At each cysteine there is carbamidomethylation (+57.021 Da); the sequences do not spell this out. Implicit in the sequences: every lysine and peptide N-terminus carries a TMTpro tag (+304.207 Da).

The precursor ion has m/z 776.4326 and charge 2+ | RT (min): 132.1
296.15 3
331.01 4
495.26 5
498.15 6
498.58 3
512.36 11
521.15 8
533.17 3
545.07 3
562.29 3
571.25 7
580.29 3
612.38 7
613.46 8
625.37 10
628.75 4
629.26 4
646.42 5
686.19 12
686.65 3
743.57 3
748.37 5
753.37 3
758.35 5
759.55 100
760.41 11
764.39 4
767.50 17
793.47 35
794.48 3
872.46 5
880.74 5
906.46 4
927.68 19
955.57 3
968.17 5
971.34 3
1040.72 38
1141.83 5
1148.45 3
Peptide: VELLPALTDNY
Estimated probability: 99%
Mods: only the fixed ones; Chemical formula: C65[13C]7H115N13[15N]2O22; Calculated monoisotopic mass: 1550.8517 Da; Mass error: -0.7 ppm; Matched intensity: 69%; Bond coverage: 6 of 10; Taxon: Mus musculus; Order taken from the database: V1-L3, P5-A6, N10-Y11
Peak labels:
- 296.15: y2
- 512.36: y4
- 625.37: y5
- 793.47: y7
- 906.46: y8
- 646.42: b3
- 759.55: b4
- 927.68: b6
- 1040.72: b7
- 1141.83: b8
- 495.26: y4-NH3
- 767.50: prec-H2O^2+
- 760.41: b4 M+1
- 794.48: y7 M+1

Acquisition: Sampled organism(s): Mus musculus. Conditions of this sample: material: retina; mixed conditions: nine mouse strains at 4, 12 and 18 months, both sexes, plus pooled carrier channel. The digesting enzyme was trypsin. Fragmentation by CID; spectra measured on Orbitrap Eclipse. Expect fragment mass errors of up to 0.5 m/z.